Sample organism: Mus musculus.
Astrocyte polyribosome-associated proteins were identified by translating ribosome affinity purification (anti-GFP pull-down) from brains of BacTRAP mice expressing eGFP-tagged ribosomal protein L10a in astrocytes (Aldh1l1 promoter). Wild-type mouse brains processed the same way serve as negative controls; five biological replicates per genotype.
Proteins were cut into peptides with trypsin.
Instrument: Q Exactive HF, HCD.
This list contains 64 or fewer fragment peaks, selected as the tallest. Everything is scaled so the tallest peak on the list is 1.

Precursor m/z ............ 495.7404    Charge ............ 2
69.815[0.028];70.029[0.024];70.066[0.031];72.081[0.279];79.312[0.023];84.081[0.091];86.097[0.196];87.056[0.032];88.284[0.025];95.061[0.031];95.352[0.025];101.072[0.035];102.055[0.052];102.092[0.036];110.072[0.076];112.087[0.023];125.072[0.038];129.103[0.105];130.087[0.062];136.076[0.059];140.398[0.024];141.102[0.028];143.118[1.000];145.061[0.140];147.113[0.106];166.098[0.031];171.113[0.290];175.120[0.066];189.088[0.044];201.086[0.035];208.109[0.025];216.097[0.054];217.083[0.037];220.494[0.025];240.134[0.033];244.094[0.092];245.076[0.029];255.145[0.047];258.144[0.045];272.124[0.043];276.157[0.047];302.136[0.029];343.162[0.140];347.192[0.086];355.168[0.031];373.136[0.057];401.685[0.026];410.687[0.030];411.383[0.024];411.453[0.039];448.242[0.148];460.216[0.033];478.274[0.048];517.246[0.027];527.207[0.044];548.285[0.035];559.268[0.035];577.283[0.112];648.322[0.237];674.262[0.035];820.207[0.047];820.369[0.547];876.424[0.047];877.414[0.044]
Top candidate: AVD(cam)AETAEK
Match confidence: good
Alternative assignments: none
Elemental formula: C40H67N11O18; Calculated monoisotopic mass: 989.4666 Da; Precursor error: -0.3 ppm; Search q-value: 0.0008
Identified fragments:
72.081 immonium V
84.081 immonium K-NH3
102.055 immonium E
129.103 y1-H2O
130.087 y1-NH3
143.118 a2
147.113 y1
171.113 b2
201.086 int(AE)
216.097 int(D(cam)A-CO)
244.094 int(D(cam)A)
258.144 y2-H2O
272.124 int(VD(cam))
276.157 y2
302.136 int(AET)
343.162 b3
347.192 y3
373.136 int(D(cam)AE)
401.685 y7-H2O++
410.687 y7++
448.242 y4
559.268 y5-H2O
577.283 y5
648.322 y6
820.369 y7